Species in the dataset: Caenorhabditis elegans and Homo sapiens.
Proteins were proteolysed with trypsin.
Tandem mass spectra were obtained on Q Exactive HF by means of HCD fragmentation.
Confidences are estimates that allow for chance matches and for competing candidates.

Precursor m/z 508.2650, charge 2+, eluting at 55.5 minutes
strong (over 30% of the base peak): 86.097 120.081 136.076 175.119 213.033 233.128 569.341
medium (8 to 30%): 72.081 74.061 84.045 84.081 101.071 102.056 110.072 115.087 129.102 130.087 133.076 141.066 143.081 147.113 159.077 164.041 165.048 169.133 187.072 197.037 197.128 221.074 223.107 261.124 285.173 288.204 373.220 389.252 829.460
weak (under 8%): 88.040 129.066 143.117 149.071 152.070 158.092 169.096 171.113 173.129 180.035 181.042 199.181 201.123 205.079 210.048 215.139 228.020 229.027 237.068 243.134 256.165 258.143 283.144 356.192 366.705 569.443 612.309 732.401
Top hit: GEPYPVPTR (secure)
PTMs: none
Monoisotopic mass: 1014.5134 Da
Share of listed intensity explained: 35%
Cleavages seen: 5 of 8
Source protein: long-chain-fatty-acid--CoA ligase (acs-17, Q18660)
Location: 270-278
Assigned peaks: y1 (175.12), y3 (373.22), y5 (569.34), y5^2 (285.17), y6 (732.40), y6^2 (366.71), y7 (829.46), b2 (187.07), y1-17 (158.09), y3-17 (356.19), a2 (159.08), Imm-V (72.08), Imm-T (74.06), Imm-E-18 (84.05), Imm-E (102.06), Imm-Y (136.08)